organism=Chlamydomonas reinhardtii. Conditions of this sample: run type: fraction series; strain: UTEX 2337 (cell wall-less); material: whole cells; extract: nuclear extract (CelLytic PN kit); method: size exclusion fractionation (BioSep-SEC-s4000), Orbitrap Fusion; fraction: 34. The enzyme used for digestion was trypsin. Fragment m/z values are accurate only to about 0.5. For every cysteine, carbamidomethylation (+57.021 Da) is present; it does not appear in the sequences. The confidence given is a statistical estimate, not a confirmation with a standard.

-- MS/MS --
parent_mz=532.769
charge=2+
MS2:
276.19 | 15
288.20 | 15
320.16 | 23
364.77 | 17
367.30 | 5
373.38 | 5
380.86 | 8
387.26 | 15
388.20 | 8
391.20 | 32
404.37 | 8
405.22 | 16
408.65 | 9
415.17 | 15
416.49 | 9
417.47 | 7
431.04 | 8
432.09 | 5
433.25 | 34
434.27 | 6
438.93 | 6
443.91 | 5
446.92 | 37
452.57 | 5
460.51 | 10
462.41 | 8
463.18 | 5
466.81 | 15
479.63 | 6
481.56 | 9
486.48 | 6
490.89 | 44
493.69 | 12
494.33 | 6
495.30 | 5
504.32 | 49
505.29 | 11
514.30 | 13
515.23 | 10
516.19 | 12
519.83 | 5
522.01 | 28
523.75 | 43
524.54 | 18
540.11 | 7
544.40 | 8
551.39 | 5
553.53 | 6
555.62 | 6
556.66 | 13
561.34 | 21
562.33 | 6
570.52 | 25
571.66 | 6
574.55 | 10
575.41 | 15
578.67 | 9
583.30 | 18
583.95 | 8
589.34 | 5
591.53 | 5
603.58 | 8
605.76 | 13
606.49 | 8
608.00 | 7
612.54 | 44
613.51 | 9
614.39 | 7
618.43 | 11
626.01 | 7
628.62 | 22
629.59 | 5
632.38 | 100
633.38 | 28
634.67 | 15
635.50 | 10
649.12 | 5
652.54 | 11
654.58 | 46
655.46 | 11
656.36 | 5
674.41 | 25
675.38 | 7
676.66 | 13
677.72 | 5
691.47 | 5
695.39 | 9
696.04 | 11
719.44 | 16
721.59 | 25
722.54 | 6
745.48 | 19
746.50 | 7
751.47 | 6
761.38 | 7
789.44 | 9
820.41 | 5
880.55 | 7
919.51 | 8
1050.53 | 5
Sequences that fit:
1) GDFIQIDTR | near certain
Molecular formula: C46H73N13O16
Monoisotopic mass: 1063.5298 Da
Share of listed intensity explained: 36%
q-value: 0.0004
Source protein: Uncharacterized protein (CHLRE_16g663350v5, A0A2K3CTN7)
Organism: Chlamydomonas reinhardtii
Observed mass: 1063.523 Da
Order taken from the database: G1-D2, T8-R9
Peaks accounted for: y2 = 276.19 | y3 = 391.20 | y4 = 504.32 | y5 = 632.38 | y6 = 745.48 | y7++ = 446.92 | b3 = 320.16 | b4 = 433.25 | b5 = 561.34 | b6 = 674.41 | b7 = 789.44 | b4-H2O = 415.17 | a7 = 761.38 | precursor-H2O++ = 523.75 | b4 13C = 434.27 | y4 13C = 505.29 | b5 13C = 562.33 | y5 13C = 633.38 | b6 13C = 675.38 | y6 13C = 746.50